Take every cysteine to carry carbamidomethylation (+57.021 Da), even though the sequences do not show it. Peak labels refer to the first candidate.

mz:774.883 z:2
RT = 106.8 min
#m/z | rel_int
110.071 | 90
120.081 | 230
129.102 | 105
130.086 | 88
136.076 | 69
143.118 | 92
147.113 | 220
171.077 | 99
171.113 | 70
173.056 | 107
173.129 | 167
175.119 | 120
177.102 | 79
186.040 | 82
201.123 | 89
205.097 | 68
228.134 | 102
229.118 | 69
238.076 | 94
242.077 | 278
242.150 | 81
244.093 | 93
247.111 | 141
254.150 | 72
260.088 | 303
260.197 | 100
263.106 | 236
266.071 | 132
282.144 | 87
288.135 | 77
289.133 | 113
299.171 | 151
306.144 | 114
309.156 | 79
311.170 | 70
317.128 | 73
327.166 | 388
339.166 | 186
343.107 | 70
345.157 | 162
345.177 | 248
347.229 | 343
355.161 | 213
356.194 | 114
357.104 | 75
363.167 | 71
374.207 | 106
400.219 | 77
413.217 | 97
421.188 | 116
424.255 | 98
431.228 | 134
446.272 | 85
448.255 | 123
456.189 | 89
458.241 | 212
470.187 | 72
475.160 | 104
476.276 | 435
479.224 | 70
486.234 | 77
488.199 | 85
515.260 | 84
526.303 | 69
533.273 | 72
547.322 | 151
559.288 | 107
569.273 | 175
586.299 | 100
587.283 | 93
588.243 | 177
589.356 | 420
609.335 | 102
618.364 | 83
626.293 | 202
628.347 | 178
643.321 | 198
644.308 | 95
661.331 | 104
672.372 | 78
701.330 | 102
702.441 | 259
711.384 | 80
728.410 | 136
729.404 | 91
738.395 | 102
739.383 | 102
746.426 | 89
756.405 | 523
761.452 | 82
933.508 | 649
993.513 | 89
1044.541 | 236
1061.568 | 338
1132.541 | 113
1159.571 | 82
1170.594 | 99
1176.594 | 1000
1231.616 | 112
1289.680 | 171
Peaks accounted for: y1 at 147.113, y2 at 260.197, y3 at 347.229, y4 at 476.276, y5 at 589.356, y6 at 702.441, y8 at 933.508, y9 at 1061.568, y10 at 1176.594, y11 at 1289.680, b2 at 173.056, b3 at 260.088, b5 at 488.199, y1-H2O at 129.102, y1-NH3 at 130.086, y9-NH3 at 1044.541, y10-NH3 at 1159.571, b3-H2O at 242.077, b4-H2O at 355.161, b5-H2O at 470.187, int CAL at 345.157, int CALI at 458.241, int DQCA at 475.160
Best hit: GDSIDQCALIQ(deam)SIK, high, 99%
Monoisotopic mass: 1547.7501 Da | Share of listed intensity explained: 40% | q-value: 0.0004 | Order not shown by the fragments: G1-D2, C7-A8

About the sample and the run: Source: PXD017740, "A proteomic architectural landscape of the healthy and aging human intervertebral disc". The sample was prepared from Homo sapiens. Sample details: material: intervertebral disc; extract: 4M guanidine hydrochloride extract, tryptic peptides; fraction: high pH reversed-phase fraction 2. The proteins underwent trypsin digestion. Instrument and fragmentation method: Orbitrap Fusion Lumos, HCD.